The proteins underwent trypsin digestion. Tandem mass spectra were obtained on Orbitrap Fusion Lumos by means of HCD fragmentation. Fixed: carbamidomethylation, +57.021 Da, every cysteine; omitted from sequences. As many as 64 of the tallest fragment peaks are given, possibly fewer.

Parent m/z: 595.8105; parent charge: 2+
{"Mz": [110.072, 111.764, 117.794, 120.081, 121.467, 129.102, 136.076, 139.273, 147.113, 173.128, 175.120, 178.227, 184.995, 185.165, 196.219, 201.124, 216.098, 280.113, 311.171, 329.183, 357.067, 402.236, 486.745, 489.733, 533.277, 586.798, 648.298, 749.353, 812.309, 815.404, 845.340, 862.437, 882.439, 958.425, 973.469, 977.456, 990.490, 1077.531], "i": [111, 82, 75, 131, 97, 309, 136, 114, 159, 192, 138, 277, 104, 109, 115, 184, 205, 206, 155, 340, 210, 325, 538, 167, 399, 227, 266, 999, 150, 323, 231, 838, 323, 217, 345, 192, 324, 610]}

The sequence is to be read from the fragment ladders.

A precursor at m/z 595.8105 with charge 2+ means a neutral mass of 1189.606 Da.

y ladder as read from the C-terminus, with water plus a proton (19.018) as the base:
y1 147.113: +128.095 = K
y? 402.236: +255.123 = a gap, left open
y? 533.277: +131.041 = M
y? 648.298: +115.021 = maybe D
y? 749.353: +101.055 = T
y? 862.437: +113.084 = L/I
y? 990.490: +128.053 = Q
y? 1077.531: +87.041 = S
Final y -> MH+: 113.08 = L/I

For the b series, read from the N-terminus and start from a proton (1.007):
b2 201.124: +200.117 = a gap (could be L/I + S, or T + V, in either order)
b3 329.183: +128.059 = Q

Combined: LSQLT<115.021>M<255.123>K. These steps give only the mass of each gap. Each L may be isoleucine.

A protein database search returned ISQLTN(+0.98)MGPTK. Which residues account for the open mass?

115.021 Da is N(+0.98), whose residues add up to 115.027.
255.123 Da is GPT, whose residues add up to 255.122.
Total: 1189.601 Da calculated, 1189.606 Da from the precursor.

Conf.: 99%
Marked peaks: y1-H2O 129.10 | y1 147.11 | a2 173.13 | b2 201.12 | internal SQ 216.10 | b3-H2O 311.17 | b3 329.18 | y4 402.24 | y9-H2O 2+ 486.75 | y5 533.28 | precursor-H2O 2+ 586.80 | y6 648.30 | y7 749.35 | y8 862.44 | y9-NH3 973.47 | y9 990.49 | y10 1077.53